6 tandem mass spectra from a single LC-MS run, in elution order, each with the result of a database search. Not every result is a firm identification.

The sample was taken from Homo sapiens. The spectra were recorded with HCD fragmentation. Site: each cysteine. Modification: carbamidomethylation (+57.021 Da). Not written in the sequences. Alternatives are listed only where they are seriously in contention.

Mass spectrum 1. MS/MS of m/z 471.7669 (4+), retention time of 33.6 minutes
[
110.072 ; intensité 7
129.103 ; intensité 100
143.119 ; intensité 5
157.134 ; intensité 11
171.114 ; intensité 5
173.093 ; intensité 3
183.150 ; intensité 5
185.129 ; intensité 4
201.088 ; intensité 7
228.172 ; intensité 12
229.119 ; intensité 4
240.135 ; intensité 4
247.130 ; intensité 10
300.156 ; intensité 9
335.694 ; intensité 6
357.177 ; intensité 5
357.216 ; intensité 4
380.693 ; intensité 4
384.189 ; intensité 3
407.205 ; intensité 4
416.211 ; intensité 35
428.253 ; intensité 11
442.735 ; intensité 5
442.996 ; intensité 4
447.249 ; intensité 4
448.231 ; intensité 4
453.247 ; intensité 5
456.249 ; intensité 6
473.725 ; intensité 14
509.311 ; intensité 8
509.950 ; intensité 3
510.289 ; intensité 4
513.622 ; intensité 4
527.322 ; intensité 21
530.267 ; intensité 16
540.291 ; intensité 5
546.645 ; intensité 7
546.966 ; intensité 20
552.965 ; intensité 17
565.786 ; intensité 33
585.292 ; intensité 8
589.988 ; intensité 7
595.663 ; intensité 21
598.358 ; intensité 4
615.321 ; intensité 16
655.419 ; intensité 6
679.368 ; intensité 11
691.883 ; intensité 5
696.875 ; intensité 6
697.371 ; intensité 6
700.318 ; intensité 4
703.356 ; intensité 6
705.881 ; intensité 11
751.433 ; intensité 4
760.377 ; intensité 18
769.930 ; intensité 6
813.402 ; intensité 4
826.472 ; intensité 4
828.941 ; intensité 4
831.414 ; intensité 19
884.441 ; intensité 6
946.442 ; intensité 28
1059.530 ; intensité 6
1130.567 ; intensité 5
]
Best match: VKEAVKVAIDAGYRHID
Reliability: very strong
Other possibilities: none close
Modifications: none; Protein match: Aldo-keto reductase family 1 member B10 (AKR1B10, O60218); Location: 28-44; Observed mass: 1883.038 Da
Identified fragments:
y7++: 416.211
y10++: 565.786
y8: 946.442
b5: 527.322
y16+++: 595.663
y7: 831.414
y6: 760.377
y15+++: 552.965
y11++: 615.321
y9++: 530.267
y8++: 473.725
b2: 228.172
int AI-CO: 157.134
b4: 428.253
y12++: 679.368
y2: 247.130
int EAV: 300.156
b5-H2O: 509.311
b15+++: 546.645
int EA: 201.088
imm H: 110.072
y5: 703.356
b6: 655.419
y9: 1059.530
y10: 1130.567
y4: 540.291
int IDAG: 357.177
int AV-CO: 143.119
y12+++: 453.247
int AV: 171.114
y7-H2O: 813.402
y7-H2O++: 407.205
b3: 357.216
y15++: 828.941
y6++: 380.693
y14+++ isotope: 510.289
y2-H2O: 229.119
int AI: 185.129
int AGYR: 448.231
y14+++: 509.950
y3: 384.189
int EA-CO: 173.093

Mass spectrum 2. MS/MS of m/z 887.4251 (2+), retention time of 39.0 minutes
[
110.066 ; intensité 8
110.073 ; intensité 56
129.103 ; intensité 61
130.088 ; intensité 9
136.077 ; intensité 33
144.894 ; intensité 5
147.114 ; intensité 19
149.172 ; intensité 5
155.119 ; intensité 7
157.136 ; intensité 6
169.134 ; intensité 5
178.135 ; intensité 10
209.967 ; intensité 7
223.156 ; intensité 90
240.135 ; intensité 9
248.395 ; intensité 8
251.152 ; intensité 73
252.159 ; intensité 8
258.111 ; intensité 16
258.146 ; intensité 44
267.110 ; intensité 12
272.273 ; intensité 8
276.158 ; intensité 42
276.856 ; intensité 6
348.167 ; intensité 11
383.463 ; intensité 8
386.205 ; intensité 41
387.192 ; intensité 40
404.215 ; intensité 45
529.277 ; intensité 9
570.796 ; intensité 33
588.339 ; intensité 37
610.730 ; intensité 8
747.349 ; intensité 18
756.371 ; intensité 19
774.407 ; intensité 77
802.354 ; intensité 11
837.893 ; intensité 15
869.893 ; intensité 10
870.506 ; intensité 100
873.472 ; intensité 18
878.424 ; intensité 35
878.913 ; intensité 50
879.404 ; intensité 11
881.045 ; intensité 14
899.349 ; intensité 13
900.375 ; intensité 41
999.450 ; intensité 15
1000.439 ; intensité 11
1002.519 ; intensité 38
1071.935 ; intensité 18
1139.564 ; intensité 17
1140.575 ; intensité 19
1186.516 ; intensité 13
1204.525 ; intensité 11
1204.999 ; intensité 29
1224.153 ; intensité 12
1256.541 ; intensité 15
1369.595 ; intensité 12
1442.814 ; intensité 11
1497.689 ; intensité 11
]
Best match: VYQN[Deamidated]EHEVGEAIQEK
Reliability: moderate
Other possibilities: VYQ[Deamidated]NEHEVGEAIQEK [very weak]
Too few site-determining ions to place the modification firmly.
Protein match: Aldo-keto reductase family 1 member B10 (AKR1B10, O60218); Location: 48-62; Observed mass: 1772.836 Da
Identified fragments (best match):
y7: 774.407
y1-H2O: 129.103
imm H: 110.073
prec-NH3++: 878.913
y3: 404.215
y2-H2O: 258.146
y2: 276.158
y3-H2O: 386.205
y3-NH3: 387.192
y9: 1002.519
y5: 588.339
prec-H2O++: 878.424
imm Y: 136.077
y13++: 756.371
y1: 147.114
y10 isotope: 1140.575
y8: 873.472
y13-H2O++: 747.349
y10: 1139.564
int QE: 258.111
y14++: 837.893
b10: 1186.516
int EH: 267.110
b8: 1000.439
y1-NH3: 130.088

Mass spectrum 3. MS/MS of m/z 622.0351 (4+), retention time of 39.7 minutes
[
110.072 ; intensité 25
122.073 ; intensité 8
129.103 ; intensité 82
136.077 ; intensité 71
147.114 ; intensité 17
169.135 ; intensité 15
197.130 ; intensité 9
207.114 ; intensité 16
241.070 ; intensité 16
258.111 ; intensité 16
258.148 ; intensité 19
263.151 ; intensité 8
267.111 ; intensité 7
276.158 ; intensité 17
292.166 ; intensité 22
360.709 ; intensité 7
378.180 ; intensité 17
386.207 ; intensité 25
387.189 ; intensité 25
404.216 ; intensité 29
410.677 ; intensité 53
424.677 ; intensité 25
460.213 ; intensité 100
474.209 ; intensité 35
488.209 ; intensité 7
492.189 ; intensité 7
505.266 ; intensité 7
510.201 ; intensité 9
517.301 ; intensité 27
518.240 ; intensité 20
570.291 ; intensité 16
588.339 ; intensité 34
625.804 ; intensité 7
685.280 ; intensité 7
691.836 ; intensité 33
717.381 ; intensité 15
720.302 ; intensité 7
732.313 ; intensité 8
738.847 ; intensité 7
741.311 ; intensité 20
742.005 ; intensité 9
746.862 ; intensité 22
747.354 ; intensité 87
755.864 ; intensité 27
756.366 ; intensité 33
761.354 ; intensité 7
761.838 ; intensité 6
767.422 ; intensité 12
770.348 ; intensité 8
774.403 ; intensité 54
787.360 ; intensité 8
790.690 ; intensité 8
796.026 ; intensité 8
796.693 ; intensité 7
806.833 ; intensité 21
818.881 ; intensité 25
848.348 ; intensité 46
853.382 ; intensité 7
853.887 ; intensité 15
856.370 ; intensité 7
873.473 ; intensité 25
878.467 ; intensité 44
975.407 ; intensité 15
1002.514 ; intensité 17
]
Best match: [Acetyl]-IDCAYFYENQHEVGEAIQEK
Reliability: very strong
Other possibilities: none close
Modifications: acetylation on the N-terminus; Protein match: Aldo-keto reductase family 1 member B15 (AKR1B15, C9JRZ8); Location: 43-62; Observed mass: 2484.111 Da
Identified fragments:
y13-NH3++: 747.354
y1-H2O: 129.103
imm Y: 136.077
y7: 774.403
int YFY: 474.209
y5: 588.339
y13++ isotope: 756.366
y3: 404.216
y13++: 755.864
y4: 517.301
imm H: 110.072
y3-H2O: 386.207
y8: 873.473
y3-NH3: 387.189
y13-H2O++: 746.862
b12++: 806.833
y2-H2O: 258.148
y9: 1002.514
y2: 276.158
y1: 147.114
int QE: 258.111
y10++: 570.291
y6: 717.381
int HE: 267.111
b13++: 856.370
y11-NH3++: 625.804

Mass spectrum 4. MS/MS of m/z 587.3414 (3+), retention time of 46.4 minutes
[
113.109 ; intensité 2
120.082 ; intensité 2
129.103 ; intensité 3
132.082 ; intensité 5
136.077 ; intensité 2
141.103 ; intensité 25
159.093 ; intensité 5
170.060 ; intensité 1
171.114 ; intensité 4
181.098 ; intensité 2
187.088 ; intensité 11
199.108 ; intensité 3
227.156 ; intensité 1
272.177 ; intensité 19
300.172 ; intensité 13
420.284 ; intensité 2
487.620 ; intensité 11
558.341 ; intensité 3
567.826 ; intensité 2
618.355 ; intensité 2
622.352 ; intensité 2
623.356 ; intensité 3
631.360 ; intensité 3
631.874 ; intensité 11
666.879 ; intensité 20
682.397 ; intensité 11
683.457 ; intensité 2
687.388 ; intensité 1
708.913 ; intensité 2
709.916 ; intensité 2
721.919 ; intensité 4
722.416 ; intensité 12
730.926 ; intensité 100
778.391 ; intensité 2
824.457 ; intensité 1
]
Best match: LWPTFFERPLVRKA
Reliability: strong
Other possibilities: none close
Modifications: none; Protein match: Aldo-keto reductase family 1 member B10 (AKR1B10, O60218); Location: 79-92; Observed mass: 1759.002 Da
Identified fragments:
y12++: 730.926
a2: 272.177
b2: 300.172
y12-NH3++: 722.416
y10++: 631.874
y12+++: 487.620
y11++: 682.397
imm W: 159.093
y12-H2O++: 721.919
int PT-CO: 171.114
y9++: 558.341
int PT: 199.108
y10-NH3++: 623.356
y7++: 420.284
y6: 683.457
imm F: 120.082
int PT-H2O: 181.098
int PTFFER: 778.391

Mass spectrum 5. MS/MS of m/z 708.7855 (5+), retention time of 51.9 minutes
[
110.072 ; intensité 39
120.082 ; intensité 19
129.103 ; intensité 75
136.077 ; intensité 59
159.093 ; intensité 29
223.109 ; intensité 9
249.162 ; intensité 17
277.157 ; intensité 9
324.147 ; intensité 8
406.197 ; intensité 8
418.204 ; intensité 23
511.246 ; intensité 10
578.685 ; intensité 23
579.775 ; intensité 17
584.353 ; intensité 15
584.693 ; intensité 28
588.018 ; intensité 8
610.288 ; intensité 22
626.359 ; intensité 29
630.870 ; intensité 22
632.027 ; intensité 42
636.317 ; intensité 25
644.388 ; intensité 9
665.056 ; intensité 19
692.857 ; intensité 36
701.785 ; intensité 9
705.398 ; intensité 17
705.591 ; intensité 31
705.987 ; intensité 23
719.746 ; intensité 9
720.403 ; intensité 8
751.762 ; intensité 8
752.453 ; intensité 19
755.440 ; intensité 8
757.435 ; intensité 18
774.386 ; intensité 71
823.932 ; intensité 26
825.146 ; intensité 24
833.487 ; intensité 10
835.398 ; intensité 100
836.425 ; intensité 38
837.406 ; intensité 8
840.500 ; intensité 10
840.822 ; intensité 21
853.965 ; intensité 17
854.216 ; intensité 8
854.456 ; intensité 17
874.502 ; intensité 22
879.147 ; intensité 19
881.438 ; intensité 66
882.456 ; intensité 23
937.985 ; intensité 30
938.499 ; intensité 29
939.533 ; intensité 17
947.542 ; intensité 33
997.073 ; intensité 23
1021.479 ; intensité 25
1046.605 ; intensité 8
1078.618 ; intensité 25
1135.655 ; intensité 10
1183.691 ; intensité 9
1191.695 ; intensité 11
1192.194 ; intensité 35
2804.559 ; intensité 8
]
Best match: KAFEKTLKDLKLSYLDVYLIHWPQGFKSGD
Reliability: strong
Other possibilities: none close
Modifications: none; Protein match: Aldo-keto reductase family 1 member B10 (AKR1B10, O60218); Location: 91-120; Observed mass: 3538.891 Da
Identified fragments:
y8: 835.398
y13++: 774.386
y15++: 881.438
imm Y: 136.077
b16+++: 632.027
imm H: 110.072
y12++: 692.857
b16++: 947.542
y16++: 937.985
imm W: 159.093
y14++: 823.932
b18++: 1078.618
y9: 1021.479
y11++: 636.317
b17++: 997.073
y8++: 418.204
y6: 610.288
imm F: 120.082
b17+++: 665.056
b6: 705.398
int YL-CO: 249.162
y10++: 579.775
b20++: 1191.695
b14++: 833.487
y9++: 511.246
b21+++: 840.500
int YL: 277.157
y4: 406.197
int HW: 324.147

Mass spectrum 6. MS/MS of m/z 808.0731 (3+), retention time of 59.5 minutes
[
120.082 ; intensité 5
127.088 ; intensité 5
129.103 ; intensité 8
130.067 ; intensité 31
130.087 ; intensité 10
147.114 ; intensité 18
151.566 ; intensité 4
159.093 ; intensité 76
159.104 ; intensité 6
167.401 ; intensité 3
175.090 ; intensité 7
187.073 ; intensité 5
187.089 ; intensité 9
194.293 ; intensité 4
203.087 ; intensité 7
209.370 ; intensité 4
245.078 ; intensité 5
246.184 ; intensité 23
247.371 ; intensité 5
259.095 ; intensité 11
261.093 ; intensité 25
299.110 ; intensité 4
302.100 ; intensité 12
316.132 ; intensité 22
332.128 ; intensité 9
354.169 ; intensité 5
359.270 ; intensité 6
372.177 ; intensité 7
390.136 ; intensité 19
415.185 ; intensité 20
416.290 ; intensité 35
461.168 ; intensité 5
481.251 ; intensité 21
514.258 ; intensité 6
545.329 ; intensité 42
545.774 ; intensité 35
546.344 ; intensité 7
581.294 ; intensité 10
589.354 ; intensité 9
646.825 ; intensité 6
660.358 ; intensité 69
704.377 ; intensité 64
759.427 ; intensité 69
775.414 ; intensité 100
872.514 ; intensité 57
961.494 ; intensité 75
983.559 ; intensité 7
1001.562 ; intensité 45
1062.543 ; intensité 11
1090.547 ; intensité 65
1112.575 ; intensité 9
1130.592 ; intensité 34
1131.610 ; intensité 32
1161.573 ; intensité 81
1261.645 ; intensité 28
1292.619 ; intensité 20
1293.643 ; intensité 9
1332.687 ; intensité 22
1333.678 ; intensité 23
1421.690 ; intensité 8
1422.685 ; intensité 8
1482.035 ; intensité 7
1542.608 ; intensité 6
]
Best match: [Acetyl]-KGTFLDAWEAMEELVDEGLVK
Reliability: very strong
Other possibilities: none close
Modifications: acetylation on the N-terminus; Protein match: Aldo-keto reductase family 1 member B15 (AKR1B15, C9JRZ8); Location: 135-155; Observed mass: 2421.197 Da
Identified fragments:
b7: 775.414
b10: 1161.573
imm W: 159.093
b8: 961.494
y7: 759.427
y6: 660.358
b9: 1090.547
b6: 704.377
y8: 872.514
y9: 1001.562
y5: 545.329
y4: 416.290
b9++: 545.774
y10: 1130.592
y11: 1261.645
int ME: 261.093
y2: 246.184
y12: 1332.687
int WE: 316.132
b8++: 481.251
b11: 1292.619
int DEGL: 415.185
int MEE: 390.136
y1: 147.114
int DEG: 302.100
int EE: 259.095
a9: 1062.543
y1-NH3: 130.087
b10++: 581.294
int EAM: 332.128
y10-H2O: 1112.575
y1-H2O: 129.103
int AM-CO: 175.090
y9-H2O: 983.559
int AM: 203.087
y3: 359.270
int DA: 187.073
imm F: 120.082
int DE: 245.078